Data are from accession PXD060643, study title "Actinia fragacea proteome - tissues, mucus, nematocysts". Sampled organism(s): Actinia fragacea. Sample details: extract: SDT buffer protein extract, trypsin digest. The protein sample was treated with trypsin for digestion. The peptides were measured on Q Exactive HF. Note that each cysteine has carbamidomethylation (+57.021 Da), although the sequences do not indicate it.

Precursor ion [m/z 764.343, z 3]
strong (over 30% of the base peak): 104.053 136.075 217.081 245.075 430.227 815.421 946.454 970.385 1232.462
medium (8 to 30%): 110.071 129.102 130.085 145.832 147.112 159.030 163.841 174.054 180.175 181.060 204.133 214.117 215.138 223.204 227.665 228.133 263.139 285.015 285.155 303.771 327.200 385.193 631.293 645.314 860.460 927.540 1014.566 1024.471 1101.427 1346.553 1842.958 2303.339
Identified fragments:
104.053: M immonium
110.071: H immonium
129.102: y1-H2O
130.085: y1-NH3
147.112: y1
204.133: y2
215.138: internal LT
217.081: a2
245.075: b2
430.227: y4
645.314: y6
815.421: y8
946.454: y9
1232.462: b10
Leading candidate: DEGWLAEHM[Oxidation]M[Oxidation]IMGLTNPEGK
Chance of being right: 80%
Competing matches: DEGW[Oxidation]LAEHM[Oxidation]MIMGLTNPEGK (5%)
Same sequence; the site is what is uncertain.
Measured neutral mass: 2290.007 Da